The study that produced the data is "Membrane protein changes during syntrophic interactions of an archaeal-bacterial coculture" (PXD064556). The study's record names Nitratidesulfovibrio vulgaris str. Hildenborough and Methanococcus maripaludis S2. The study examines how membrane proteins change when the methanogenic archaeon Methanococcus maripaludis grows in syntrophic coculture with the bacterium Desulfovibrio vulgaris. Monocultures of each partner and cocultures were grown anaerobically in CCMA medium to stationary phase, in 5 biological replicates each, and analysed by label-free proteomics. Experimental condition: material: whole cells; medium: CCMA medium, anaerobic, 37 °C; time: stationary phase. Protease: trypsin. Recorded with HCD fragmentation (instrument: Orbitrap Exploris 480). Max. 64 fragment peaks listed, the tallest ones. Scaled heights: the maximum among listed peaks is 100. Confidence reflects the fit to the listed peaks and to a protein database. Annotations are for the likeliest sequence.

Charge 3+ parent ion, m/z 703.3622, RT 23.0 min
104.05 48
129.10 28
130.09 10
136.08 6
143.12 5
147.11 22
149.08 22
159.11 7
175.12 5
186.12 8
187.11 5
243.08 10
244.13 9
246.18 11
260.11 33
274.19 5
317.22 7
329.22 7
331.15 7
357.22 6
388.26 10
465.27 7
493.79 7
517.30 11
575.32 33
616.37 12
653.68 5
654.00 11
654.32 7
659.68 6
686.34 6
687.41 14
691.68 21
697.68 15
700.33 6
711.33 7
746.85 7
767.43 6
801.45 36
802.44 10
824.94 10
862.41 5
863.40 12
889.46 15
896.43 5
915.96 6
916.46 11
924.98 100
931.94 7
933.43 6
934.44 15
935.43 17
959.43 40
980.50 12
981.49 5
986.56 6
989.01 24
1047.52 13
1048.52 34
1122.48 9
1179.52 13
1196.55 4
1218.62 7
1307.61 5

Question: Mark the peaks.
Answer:
ion	m/z
immonium M	104.05
y1-H2O	129.10
y1-NH3	130.09
immonium Y	136.08
y1	147.11
y3²⁺	159.11
internal-GK	186.12
b2-NH3	243.08
y2	246.18
b2	260.11
y3	317.22
b3	331.15
y4	388.26
y9²⁺	465.27
y10²⁺	493.79
y5	517.30
y11²⁺	575.32
y6	616.37
b11²⁺	654.32
y18³⁺	659.68
y7	687.41
precursor-NH3³⁺	697.68
b12²⁺	711.33
b13²⁺	746.85
y14²⁺	767.43
y8	801.45
y15²⁺	824.94
y16²⁺	889.46
b16²⁺	896.43
y17-NH3²⁺	916.46
y17²⁺	924.98
b17²⁺	931.94
b8	959.43
y18-NH3²⁺	980.50
y18²⁺	989.01
b10	1179.52
b11	1307.61

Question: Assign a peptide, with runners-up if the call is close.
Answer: MQAEDRIDYGKNAVEAAVK, probability 90%